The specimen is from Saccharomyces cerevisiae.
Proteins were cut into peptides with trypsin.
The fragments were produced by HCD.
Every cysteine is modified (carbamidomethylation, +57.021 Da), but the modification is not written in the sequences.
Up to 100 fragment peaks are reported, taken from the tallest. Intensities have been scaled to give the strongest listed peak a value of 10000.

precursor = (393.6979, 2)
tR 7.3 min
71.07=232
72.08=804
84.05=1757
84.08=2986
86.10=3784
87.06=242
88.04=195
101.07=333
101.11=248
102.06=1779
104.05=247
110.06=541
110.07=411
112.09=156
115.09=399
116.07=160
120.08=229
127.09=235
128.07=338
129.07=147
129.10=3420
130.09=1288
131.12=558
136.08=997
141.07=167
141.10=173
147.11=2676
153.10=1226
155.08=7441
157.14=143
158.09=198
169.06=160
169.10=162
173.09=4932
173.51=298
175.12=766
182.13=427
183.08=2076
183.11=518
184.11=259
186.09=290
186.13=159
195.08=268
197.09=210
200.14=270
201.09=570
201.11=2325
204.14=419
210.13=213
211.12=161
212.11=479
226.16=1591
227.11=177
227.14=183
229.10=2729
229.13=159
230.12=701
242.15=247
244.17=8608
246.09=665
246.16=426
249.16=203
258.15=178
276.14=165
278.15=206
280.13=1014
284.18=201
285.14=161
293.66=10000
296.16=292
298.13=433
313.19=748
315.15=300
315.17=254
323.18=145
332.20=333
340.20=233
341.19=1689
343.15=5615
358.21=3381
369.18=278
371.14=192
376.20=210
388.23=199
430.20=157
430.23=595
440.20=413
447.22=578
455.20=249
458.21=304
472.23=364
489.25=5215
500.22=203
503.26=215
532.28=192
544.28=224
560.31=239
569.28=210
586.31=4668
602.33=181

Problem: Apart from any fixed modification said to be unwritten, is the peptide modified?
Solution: Nope.

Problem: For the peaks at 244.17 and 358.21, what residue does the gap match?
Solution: The gap equals 114.04 and corresponds to asparagine (N), which has a residue mass of 114.04.

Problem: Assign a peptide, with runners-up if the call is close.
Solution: EAPMNPK 99%

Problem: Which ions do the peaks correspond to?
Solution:
84.05  Imm-E-18
84.08  Imm-K-17
87.06  Imm-N
101.11  Imm-K
102.06  a1
104.05  Imm-M
129.10  y1-18
130.09  y1-17
141.10  int AP-28
147.11  y1
169.10  int AP
173.09  a2
183.08  b2-18
184.11  int NP-28
201.09  b2
201.11  int PM-28
212.11  int NP
226.16  y2-18
227.14  y2-17
229.10  int PM
244.17  y2
246.09  int MN
280.13  b3-18
285.14  y5-17^2+
293.66  y5^2+
340.20  y3-18
341.19  y3-17
343.15  int PMN
358.21  y3
440.20  int PMNP
472.23  y4-17
489.25  y4
569.28  y5-17
586.31  y5

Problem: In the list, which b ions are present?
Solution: b2.

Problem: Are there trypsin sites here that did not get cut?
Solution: Count: 0.